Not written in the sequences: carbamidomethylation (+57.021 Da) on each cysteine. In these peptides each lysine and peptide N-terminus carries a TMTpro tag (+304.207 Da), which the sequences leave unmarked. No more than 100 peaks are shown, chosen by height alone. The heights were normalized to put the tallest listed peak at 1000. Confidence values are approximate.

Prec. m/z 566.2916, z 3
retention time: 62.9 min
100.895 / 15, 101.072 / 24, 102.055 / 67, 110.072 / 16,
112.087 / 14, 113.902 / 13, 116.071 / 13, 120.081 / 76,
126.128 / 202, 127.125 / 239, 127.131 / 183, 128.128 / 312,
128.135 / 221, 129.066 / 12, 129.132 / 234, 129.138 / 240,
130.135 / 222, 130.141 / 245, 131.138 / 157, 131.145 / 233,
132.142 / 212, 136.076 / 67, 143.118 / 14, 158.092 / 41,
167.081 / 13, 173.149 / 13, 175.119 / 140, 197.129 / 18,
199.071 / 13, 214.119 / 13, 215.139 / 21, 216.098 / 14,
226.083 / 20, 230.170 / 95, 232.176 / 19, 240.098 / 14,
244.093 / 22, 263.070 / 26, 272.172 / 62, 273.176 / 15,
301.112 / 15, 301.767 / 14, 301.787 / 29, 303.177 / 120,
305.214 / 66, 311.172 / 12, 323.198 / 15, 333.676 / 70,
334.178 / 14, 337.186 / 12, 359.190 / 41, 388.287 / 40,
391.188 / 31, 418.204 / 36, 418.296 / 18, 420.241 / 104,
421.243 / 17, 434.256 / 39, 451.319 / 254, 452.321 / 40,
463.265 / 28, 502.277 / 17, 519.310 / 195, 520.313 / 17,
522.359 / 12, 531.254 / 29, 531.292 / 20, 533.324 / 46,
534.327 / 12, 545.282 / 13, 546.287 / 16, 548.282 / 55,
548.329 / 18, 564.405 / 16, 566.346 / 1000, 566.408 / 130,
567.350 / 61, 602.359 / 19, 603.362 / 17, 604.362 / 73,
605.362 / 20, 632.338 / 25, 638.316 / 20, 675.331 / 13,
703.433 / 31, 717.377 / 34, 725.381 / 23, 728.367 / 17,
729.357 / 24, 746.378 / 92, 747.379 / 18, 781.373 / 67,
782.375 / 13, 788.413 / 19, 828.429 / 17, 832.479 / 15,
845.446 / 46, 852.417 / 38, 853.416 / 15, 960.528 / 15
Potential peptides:
- DVM[+15.9949]DAVNTLDGAR: fairly confident
Elemental formula: C63[13C]7H118N18[15N]2O26S | Precursor error: +6.3 ppm | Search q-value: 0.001 | Stretches of unproven order: M3-D4, G11-A12
Fragment ions:
y1	175.119
y3	303.177
y4	418.204
y5	531.292
y6	632.338
y7	746.378
y8	845.446
b1	420.241
b2	519.310
b4	781.373
b5	852.417
y1-NH3	158.092
y7-H2O	728.367
y7-NH3	729.357
y8-NH3	828.429
b4-CH4SO	717.377
b5-CH4SO	788.413
DGA internal	244.093
imm(R-NH3)	112.087
intact tag	305.214
reporter ion	126.128
reporter ion	127.125
reporter ion	127.131
reporter ion	128.128
reporter ion	128.135
reporter ion	129.132
reporter ion	129.138
reporter ion	130.135
reporter ion	130.141
reporter ion	131.138
reporter ion	131.145
reporter ion	132.142
b1 isotope	421.243
b2 isotope	520.313
y7 isotope	747.379
b4 isotope	782.375
b5 isotope	853.416

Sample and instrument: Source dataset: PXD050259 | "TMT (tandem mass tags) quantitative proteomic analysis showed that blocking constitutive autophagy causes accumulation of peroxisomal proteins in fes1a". The sample analysed here came from Arabidopsis thaliana. The peptides come from proteins digested with trypsin. The measurements used Q Exactive HF as the mass spectrometer and HCD for fragmentation.